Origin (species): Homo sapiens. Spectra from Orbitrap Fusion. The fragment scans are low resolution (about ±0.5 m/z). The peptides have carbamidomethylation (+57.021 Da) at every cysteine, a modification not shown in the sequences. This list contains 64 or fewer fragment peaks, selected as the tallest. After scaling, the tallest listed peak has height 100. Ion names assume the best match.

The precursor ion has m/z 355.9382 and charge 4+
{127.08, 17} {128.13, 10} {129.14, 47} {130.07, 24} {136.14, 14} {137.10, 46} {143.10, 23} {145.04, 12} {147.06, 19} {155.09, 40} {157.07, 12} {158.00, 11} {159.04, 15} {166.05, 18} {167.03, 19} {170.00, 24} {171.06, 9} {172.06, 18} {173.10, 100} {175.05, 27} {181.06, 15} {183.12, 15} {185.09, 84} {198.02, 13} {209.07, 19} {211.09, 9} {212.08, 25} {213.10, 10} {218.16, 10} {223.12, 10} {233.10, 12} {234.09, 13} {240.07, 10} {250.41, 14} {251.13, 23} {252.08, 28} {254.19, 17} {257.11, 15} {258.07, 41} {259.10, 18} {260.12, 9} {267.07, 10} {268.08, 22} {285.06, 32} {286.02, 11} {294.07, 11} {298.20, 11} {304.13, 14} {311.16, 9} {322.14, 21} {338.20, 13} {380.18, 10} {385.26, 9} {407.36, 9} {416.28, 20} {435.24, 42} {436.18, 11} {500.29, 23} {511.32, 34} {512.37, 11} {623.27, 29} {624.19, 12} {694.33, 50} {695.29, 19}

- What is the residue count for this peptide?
  13 residues.

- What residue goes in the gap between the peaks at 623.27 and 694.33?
  With a residue mass of 71.04, alanine (A) matches the gap of 71.06.

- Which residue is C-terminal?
  Arginine (R).

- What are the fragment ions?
  185.09	y_1
322.14	y_2
435.24	y_3
623.27	y_5
694.33	y_6
416.28	y_7++
145.04	b_2
167.03	y_1-H2O
304.13	y_2-H2O
436.18	y_3 iso1
624.19	y_5 iso1
695.29	y_6 iso1

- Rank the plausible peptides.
  #1 SGNALFHASTLHR(+10.01): secure, 99%